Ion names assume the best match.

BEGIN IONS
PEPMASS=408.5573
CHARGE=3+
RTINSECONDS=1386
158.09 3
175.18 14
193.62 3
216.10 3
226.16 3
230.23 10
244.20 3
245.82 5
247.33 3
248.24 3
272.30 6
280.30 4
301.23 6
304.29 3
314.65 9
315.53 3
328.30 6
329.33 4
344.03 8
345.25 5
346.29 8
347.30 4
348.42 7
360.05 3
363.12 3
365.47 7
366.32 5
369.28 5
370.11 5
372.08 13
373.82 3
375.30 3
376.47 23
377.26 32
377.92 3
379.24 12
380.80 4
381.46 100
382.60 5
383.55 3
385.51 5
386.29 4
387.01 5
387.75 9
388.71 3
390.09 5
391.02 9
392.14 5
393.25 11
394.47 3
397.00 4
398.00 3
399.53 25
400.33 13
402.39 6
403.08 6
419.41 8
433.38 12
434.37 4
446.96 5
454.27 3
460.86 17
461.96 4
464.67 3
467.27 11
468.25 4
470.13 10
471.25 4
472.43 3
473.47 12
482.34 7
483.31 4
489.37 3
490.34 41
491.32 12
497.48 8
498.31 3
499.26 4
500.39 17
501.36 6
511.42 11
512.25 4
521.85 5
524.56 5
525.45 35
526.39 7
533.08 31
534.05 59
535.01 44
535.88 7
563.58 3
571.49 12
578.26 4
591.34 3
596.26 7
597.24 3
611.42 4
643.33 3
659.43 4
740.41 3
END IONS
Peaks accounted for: 175.18 y1 +R; 467.27 y3 +YE; 596.26 y4 +E; 499.26 b2 +[TMT6plex]-RL; 314.65 b3++ +E; 379.24 b4++ +E; 460.86 b5++ +Y; 525.45 b6++ +E; 468.25 y3 iso1; 597.24 y4 iso1
Match: [TMT6plex]-RLEEYER
Match confidence: strong, 90%
Modified residues: a TMT 6/10/11-plex tag on the N-terminus
Calculated mass: 1222.6509 Da
Precursor mass error: -0.7 ppm
Cleavages seen: 5 of 6
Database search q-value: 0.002
From protein: Ras GTPase-activating protein nGAP (RASAL2, Q9UJF2)
Location: 1006-1012
Stretches of unproven order: R1-L2

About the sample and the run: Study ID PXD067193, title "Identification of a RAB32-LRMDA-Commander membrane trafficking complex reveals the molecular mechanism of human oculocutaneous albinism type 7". Origin (species): Homo sapiens. Experimental condition: material: GFP-trap pulldown from cultured cells; treatment: GFP-trap pull-down; method: TMT 10plex, high-pH fractionated, SPS-MS3, Proteome Discoverer result file. The peptides come from proteins digested with trypsin. Peptides were fragmented with CID. The fragment scans are low resolution (about ±0.5 m/z).